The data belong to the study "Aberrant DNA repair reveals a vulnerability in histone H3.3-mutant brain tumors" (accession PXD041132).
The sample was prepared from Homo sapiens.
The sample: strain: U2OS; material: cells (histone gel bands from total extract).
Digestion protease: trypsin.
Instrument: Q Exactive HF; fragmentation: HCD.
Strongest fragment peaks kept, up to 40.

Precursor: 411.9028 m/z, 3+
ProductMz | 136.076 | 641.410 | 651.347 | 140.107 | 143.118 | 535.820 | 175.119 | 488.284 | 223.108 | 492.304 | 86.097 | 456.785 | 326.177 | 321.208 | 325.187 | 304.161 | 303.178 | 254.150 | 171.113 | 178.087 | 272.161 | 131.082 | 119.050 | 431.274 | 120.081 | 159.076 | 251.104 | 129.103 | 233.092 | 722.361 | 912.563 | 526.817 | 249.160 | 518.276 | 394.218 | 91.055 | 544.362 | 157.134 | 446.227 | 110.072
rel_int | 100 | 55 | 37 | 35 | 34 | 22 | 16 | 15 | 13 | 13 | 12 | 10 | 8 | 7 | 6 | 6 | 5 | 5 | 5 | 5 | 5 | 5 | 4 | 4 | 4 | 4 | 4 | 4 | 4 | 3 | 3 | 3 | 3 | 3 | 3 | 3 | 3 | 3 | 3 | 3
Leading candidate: YSASK(prop)PLKGAR (fairly high, 85%); or another sequence or form (very low, 15%)
Chemical formula: C55H92N16O16
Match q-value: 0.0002
Species: Homo sapiens
Measured neutral mass: 1232.687 Da
Order taken from the database: S4-K5, G9-A10
Peak assignments: 136.076 -> imm(Y), 641.410 -> y6, 535.820 -> y10^2, 175.119 -> y1, 223.108 -> a2, 492.304 -> y9^2, 86.097 -> imm(L/I), 456.785 -> y8^2, 321.208 -> y6^2, 303.178 -> y3, 254.150 -> internal SK(prop)-H2O, 272.161 -> internal SK(prop), 131.082 -> internal SA-CO, 431.274 -> y4, 159.076 -> internal SA, 251.104 -> b2, 233.092 -> b2-H2O, 912.563 -> y8, 526.817 -> y10-H2O^2, 544.362 -> y5